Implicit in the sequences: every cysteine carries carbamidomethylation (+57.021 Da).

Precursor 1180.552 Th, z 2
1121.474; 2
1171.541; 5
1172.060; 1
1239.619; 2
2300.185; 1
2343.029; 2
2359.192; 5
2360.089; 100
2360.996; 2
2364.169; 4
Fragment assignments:
  1239.619 y10
  1121.474 b9
  1171.541 precursor-H2O++
  2360.089 precursor
Sequence: EYKENQDVDPNMFVFDKNK 60%

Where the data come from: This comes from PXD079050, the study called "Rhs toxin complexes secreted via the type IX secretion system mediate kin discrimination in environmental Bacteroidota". Species sampled: Chryseobacterium nematophagum. Sample conditions: material: culture supernatant (secreted proteins); time: overnight culture; extract: TCA precipitation. The digesting enzyme was trypsin. Measured on timsTOF HT.